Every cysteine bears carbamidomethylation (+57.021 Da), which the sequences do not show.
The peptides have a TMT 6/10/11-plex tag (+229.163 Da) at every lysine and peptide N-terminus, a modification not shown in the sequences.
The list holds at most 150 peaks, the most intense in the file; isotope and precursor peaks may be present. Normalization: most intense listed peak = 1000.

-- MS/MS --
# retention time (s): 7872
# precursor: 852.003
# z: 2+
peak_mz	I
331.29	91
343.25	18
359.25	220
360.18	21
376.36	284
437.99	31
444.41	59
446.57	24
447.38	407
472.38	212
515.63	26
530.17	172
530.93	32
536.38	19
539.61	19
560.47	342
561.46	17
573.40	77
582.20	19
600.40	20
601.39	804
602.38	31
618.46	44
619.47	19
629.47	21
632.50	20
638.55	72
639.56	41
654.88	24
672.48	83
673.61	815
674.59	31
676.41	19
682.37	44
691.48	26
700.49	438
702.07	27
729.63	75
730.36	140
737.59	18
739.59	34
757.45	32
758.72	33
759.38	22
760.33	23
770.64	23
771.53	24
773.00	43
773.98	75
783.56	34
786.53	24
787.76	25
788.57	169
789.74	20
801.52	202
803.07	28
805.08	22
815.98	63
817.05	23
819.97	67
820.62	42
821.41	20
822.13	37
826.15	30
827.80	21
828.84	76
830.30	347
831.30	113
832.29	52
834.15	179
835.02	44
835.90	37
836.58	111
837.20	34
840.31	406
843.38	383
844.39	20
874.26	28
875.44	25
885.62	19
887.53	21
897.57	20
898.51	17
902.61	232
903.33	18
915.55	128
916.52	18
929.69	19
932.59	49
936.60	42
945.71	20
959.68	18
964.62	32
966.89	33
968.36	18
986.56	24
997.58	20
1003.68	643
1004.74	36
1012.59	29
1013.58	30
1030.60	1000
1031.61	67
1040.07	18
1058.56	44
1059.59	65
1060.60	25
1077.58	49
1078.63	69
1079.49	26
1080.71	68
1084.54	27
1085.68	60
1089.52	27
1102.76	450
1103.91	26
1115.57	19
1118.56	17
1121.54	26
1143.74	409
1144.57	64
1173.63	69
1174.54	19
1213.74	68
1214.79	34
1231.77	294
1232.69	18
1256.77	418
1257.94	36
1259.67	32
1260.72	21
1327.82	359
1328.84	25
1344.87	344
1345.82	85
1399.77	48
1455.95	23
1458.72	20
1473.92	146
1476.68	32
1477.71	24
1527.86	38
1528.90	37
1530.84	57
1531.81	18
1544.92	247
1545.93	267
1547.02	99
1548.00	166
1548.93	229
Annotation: 376.36 -> y1 +K | 447.38 -> y2 +A | 560.47 -> y3 +I | 673.61 -> y4 +I | 788.57 -> y5 +D | 902.61 -> y6 +N | 1003.68 -> y7 +T | 1102.76 -> y8 +V | 1231.77 -> y9 +E | 1344.87 -> y10 +L | 359.25 -> b1 +E | 472.38 -> b2 +L | 601.39 -> b3 +E | 700.49 -> b4 +V | 801.52 -> b5 +T | 915.55 -> b6 +N | 1030.60 -> b7 +D | 1143.74 -> b8 +I | 1256.77 -> b9 +I | 1327.82 -> b10 +A | 770.64 -> y5-H2O | 771.53 -> y5-NH3 | 1085.68 -> y8-NH3 | 1213.74 -> y9-H2O | 783.56 -> b5-H2O | 897.57 -> b6-H2O | 1012.59 -> b7-H2O | 1013.58 -> b7-NH3 | 331.29 -> a1 | 444.41 -> a2 | 573.40 -> a3 | 672.48 -> a4 | 887.53 -> a6 | 843.38 -> parent-H2O++ | 360.18 -> b1 isotope | 561.46 -> y3 isotope | 602.38 -> b3 isotope | 674.59 -> y4 isotope | 789.74 -> y5 isotope | 916.52 -> b6 isotope | 1004.74 -> y7 isotope | 1031.61 -> b7 isotope | 1103.91 -> y8 isotope | 1144.57 -> b8 isotope | 1232.69 -> y9 isotope | 1257.94 -> b9 isotope | 1328.84 -> b10 isotope | 1345.82 -> y10 isotope
Sequences that fit:
* ELEVTNDIIAK	99%
Elemental formula: C70[13C]8H133N15[15N]2O24; Theoretical neutral mass: 1701.9918 Da; Matched intensity: 64%; Backbone bonds with an ion: 10 of 10; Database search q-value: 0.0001; Protein match: Centromere-associated protein E (CENPE, Q02224); Organism: Homo sapiens; Precursor neutral mass: 1701.991 Da

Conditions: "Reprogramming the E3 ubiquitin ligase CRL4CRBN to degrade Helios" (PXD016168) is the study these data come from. The specimen is from Homo sapiens. Conditions of this sample: run type: fraction series; strain: Jurkat; material: cells; health: T-cell acute lymphoblastic leukemia cell line; time: 4 hours; tmt channels: vehicle (DMSO) x3, ALV1 1 µM, ALV2 1 µM; fraction: 21. The proteins had been digested by trypsin. Mass spectrometer: Orbitrap Fusion Lumos. Fragmentation method: CID. Fragments were measured at unit resolution, so match them within 0.5 m/z.